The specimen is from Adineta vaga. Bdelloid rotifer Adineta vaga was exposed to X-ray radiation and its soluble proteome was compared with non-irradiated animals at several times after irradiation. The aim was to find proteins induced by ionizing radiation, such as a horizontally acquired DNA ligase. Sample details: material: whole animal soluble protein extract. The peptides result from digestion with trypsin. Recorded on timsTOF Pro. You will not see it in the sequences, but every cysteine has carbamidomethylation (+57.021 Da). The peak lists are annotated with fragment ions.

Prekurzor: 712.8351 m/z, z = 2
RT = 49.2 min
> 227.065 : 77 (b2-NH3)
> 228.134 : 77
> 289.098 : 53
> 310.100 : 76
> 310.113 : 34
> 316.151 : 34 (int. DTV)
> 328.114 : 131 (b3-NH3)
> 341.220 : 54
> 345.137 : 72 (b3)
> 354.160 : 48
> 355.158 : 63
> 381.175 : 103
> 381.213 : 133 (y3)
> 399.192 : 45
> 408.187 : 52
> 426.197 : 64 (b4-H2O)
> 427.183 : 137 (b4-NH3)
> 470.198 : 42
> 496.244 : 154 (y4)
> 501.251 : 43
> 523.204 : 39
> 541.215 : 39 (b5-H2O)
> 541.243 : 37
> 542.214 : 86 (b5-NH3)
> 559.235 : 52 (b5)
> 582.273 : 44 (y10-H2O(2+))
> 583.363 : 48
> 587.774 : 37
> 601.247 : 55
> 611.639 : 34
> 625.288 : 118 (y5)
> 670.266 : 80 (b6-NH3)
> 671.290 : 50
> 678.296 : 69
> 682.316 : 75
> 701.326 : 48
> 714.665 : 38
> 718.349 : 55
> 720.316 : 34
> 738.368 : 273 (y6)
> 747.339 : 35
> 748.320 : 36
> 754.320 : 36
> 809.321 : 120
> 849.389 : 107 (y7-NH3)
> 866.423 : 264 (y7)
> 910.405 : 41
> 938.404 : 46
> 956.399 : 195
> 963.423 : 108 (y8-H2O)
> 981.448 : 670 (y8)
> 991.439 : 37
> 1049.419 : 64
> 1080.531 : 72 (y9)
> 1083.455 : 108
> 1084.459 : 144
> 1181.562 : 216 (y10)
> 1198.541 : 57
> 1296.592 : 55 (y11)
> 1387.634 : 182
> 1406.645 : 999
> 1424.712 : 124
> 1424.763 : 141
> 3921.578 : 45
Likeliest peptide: QDTVDQLEDFSK, very strong, 99%
Formula: C60H93N15O25
Calculated mass: 1423.6467 Da
Intensity explained: 45%
Bonds covered: 9 of 11
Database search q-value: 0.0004
Observed mass: 1423.656 Da